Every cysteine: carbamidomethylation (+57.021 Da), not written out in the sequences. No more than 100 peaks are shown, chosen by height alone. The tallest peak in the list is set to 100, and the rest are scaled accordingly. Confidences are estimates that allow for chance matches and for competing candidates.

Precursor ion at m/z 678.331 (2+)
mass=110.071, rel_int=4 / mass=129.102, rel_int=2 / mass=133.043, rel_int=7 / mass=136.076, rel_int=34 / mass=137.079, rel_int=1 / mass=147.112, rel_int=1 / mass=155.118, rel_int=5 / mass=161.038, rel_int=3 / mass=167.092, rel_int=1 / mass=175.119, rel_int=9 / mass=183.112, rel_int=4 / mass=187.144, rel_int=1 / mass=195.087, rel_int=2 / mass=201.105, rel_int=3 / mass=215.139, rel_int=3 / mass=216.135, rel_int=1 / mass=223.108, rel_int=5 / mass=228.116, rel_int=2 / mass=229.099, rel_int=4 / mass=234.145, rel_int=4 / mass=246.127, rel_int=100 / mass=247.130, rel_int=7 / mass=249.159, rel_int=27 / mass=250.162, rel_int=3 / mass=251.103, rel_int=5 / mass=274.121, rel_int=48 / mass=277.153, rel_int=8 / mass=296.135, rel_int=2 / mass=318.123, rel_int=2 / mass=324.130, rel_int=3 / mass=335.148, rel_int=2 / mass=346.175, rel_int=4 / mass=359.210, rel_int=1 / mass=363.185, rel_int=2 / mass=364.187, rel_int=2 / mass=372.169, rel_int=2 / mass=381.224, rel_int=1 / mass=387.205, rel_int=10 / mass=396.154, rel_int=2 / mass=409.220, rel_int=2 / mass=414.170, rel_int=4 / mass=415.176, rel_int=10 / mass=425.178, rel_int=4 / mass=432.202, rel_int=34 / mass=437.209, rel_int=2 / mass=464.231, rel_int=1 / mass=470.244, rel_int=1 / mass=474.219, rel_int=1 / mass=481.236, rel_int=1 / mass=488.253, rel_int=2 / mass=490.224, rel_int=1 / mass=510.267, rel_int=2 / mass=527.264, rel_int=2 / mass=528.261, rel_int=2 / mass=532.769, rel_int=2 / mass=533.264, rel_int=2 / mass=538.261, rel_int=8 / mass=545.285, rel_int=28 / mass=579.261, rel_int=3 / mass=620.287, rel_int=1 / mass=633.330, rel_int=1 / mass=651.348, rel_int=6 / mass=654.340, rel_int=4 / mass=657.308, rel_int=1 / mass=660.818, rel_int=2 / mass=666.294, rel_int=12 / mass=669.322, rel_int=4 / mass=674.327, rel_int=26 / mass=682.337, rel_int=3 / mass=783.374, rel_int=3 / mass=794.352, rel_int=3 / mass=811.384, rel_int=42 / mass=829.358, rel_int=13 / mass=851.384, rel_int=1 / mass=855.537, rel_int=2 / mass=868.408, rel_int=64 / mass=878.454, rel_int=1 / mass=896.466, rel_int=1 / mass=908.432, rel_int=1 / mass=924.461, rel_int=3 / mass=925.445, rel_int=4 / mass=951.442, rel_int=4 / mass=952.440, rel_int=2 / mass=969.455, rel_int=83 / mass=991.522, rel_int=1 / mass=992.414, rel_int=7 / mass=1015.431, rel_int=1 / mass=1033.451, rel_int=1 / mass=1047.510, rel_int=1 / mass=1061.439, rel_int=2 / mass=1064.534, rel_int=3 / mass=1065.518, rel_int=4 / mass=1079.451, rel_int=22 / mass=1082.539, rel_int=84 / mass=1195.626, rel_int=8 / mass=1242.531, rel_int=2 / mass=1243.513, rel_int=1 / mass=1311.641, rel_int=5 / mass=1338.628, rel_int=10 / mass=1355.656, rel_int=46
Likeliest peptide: CILTGHELPCR
Reliability: 99%
Backbone bonds with an ion: 9 of 10; Observed mass: 1354.647 Da; Residues the ladder does not order: G5-H6
Ion assignments: imm(H) 110.071; a1 133.043; internal GH-CO 167.092; y1 175.119; internal LT-CO 187.144; internal GH 195.087; internal LT 215.139; a2 246.127; a2 iso1 247.130; b2 274.121; internal TGH 296.135; y2-NH3 318.123; internal GHE 324.130; y2 335.148; a3 359.210; b3 387.205; internal LTGH 409.220; y3-NH3 415.176; internal TGHE 425.178; y3 432.202; b4-H2O 470.244; b4 488.253; b5-H2O 527.264; y4-NH3 528.261; y9-H2O++ 532.769; y9-NH3++ 533.264; y4 545.285; a6 654.340; p-H2O++ 669.322; y5 674.327; b6 682.337; y6-NH3 794.352; y7-NH3 851.384; y7 868.408; a8 896.466; b8 924.461; y8-H2O 951.442; y8-H2O iso1 952.440; y8 969.455; y9-H2O 1064.534; y9-NH3 1065.518; y9 1082.539; y10 1195.626; p 1355.656

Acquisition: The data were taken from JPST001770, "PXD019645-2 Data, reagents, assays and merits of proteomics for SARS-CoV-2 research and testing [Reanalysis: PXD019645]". Digestion of the proteins employed trypsin. Acquisition was done on Orbitrap Fusion Lumos.